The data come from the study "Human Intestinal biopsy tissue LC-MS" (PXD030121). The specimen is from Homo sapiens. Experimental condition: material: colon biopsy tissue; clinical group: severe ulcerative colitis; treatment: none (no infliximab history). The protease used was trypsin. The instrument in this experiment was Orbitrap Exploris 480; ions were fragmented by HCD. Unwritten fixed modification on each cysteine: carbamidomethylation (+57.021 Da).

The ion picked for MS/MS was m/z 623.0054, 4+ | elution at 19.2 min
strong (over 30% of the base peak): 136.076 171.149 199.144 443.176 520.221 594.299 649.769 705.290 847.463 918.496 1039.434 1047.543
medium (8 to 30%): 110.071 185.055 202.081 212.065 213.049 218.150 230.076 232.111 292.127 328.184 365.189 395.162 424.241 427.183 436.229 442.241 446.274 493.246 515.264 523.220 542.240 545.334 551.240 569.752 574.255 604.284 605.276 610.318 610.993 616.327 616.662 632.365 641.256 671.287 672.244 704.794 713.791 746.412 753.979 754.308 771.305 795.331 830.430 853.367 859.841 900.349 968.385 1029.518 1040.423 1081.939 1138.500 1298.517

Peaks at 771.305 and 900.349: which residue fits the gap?
The observed gap, 129.044, agrees with the residue mass of glutamate (E), 129.043.

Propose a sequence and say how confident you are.
DNPTEDVEYQCVADNCHSHAK (0.99)

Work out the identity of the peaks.
imm. Y at 136.076, y11++ at 649.769, y12-NH3++ at 705.290, y9++ at 520.221, y9 at 1039.434, PTED internal at 443.176, y10++ at 569.752, b2 at 230.076, y13++ at 795.331, PTEDVE internal at 671.287, imm. H at 110.071, b6 at 672.244, y19+++ isotope at 754.308, y11-NH3++ at 641.256, y12-H2O++ at 704.794, b8 at 900.349, y8 at 968.385, y7 at 853.367, y14++ at 859.841, a2 at 202.081, YQ internal at 292.127, y12++ at 713.791, PTEDV internal at 542.240, b7 at 771.305, b2-H2O at 212.065, b2-NH3 at 213.049, y4 at 442.241, y10 at 1138.500, y11 at 1298.517, y18++ at 1081.939, y19+++ at 753.979, y2 at 218.150, y7++ at 427.183
Likely co-fragmented peptide: VVEATNSVTAVR (2+, m/z 623.34): b2 at 199.144, b3 at 328.184, y5 at 545.334, y6 at 632.365, y7 at 746.412, y9 at 918.496